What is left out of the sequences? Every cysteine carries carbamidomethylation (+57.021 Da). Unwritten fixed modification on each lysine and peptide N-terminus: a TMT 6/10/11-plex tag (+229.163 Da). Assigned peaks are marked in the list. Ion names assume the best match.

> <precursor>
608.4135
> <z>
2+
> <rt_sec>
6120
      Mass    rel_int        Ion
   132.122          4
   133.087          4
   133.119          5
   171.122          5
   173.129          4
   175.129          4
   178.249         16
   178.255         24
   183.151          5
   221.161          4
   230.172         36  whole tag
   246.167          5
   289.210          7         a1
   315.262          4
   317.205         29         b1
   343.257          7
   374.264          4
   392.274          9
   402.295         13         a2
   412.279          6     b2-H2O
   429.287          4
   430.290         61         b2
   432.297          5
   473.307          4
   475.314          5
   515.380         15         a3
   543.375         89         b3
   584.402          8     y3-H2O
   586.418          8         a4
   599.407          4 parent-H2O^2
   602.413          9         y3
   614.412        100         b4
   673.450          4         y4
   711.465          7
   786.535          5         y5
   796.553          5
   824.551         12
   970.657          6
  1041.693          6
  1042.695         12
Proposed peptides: {"SLLAP(+15.99)LK": "45%"}
Neutral mass: 1214.812 Da

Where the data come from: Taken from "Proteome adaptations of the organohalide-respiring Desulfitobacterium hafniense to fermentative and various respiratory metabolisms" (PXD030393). Sample source (organism): Desulfitobacterium hafniense DCB-2. The sample: strain: DCB-2; material: cells; extract: OFF-Gel peptide fraction; fraction: 08. The digestion used trypsin. The instrument in this experiment was Orbitrap Fusion Lumos; ions were fragmented by HCD.